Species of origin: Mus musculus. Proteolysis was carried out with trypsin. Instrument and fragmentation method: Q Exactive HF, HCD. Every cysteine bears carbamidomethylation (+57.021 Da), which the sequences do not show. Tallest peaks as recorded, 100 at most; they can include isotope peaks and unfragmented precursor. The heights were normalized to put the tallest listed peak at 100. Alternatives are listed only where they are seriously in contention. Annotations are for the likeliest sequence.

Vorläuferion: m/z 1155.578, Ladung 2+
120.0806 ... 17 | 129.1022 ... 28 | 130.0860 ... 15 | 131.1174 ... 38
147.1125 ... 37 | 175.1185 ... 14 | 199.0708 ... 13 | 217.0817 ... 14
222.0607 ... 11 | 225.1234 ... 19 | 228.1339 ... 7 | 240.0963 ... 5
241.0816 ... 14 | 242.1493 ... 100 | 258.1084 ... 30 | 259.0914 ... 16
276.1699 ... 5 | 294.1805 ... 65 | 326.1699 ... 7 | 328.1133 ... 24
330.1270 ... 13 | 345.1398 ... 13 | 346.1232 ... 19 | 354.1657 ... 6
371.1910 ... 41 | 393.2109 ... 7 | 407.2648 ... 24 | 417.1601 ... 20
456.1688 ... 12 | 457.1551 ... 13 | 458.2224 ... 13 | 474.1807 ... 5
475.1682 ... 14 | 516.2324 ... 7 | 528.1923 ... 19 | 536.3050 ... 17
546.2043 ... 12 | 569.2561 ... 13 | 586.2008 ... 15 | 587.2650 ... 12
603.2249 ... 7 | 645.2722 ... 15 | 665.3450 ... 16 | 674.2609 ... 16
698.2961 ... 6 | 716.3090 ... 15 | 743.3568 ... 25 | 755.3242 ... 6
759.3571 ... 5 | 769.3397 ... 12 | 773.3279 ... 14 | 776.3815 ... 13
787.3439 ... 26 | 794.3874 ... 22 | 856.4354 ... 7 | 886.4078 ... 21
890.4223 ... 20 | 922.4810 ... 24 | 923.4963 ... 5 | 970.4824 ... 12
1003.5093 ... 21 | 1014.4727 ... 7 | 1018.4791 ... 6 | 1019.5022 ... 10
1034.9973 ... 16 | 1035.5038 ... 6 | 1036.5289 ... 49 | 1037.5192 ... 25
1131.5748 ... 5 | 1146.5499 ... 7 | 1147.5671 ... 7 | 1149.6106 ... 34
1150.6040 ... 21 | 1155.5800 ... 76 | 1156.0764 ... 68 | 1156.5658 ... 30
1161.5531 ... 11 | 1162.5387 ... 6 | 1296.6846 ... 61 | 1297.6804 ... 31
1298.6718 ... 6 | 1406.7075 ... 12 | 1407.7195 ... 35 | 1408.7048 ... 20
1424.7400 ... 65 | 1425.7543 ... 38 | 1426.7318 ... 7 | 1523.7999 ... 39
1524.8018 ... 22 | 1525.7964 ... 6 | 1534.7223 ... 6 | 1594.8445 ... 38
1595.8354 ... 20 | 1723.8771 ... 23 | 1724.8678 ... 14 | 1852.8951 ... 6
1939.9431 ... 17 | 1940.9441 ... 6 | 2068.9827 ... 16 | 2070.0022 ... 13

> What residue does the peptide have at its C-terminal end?
K = lysine.

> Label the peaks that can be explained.
147.1125	y1 +K
294.1805	y2 +F
407.2648	y3 +L
536.3050	y4 +E
665.3450	y5 +E
794.3874	y6 +E
922.4810	y7 +K
1036.5289	y8 +N
1149.6106	y9 +I
1296.6846	y10 +F
1424.7400	y11 +Q
1523.7999	y12 +V
1594.8445	y13 +A
1723.8771	y14 +E
1852.8951	y15 +E
1939.9431	y16 +S
970.4824	y16++
2068.9827	y17 +E
1034.9973	y17++
242.1493	b2 +IQ
371.1910	b3 +E
458.2224	b4 +S
587.2650	b5 +E
716.3090	b6 +E
787.3439	b7 +A
886.4078	b8 +V
1014.4727	b9 +Q
1161.5531	b10 +F
129.1022	y1-H2O
130.0860	y1-NH3
276.1699	y2-H2O
776.3815	y6-H2O
1019.5022	y8-NH3
1406.7075	y11-H2O
1407.7195	y11-NH3
225.1234	b2-NH3
354.1657	b3-NH3
569.2561	b5-H2O
698.2961	b6-H2O
769.3397	b7-H2O
1146.5499	precursor-H2O++
1155.5800	precursor++
199.0708	int ES-H2O
217.0817	int ES
228.1339	int VQ
240.0963	int QE-H2O
241.0816	int EE-H2O
258.1084	int QE
259.0914	int EE
328.1133	int ESE-H2O
330.1270	int EEA
345.1398	int QES
346.1232	int ESE
417.1601	int SEEA
474.1807	int QESE
475.1682	int ESEE
120.0806	immonium F
1035.5038	y17++ iso1
1150.6040	y9 iso1
1156.0764	precursor++ iso1
1297.6804	y10 iso1
1425.7543	y11 iso1
1524.8018	y12 iso1
1525.7964	y12 iso2
1595.8354	y13 iso1
1724.8678	y14 iso1
1940.9441	y16 iso1
2070.0022	y17 iso1

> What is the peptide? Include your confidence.
- IQESEEAVQFINKEEELFK (0.99)

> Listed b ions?
b2, b3, b4, b5, b6, b7, b8, b9 and b10.

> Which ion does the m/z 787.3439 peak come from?
m/z 787.3439 is due to b7, that is, the first 7 residues (IQESEEA), charge 1+.

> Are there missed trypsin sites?
The number of missed sites is 1: after K13.